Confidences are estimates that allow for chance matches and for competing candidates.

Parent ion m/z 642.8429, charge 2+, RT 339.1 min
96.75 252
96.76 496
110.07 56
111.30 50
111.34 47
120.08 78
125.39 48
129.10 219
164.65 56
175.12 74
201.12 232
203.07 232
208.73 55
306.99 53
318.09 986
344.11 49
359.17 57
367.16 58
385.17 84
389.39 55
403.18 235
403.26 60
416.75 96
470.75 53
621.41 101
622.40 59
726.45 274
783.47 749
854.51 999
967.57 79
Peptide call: SDDIAGPIEIVR [0.99]
Mods: none
Intensity explained: 56%
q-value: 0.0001
Protein: Exportin-2 (TRIADDRAFT_29181, B3S4T6)
Location: 250-261
Peak labels: 175.12 y1, 203.07 b2, 318.09 b3, 726.45 y6, 783.47 y7, 854.51 y8

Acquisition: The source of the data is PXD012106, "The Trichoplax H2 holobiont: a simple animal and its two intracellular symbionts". Species: Trichoplax sp. H2. Recorded for this sample: material: whole animals. Enzyme: trypsin. Mass spectrometer: Q Exactive. Fragmentation method: HCD.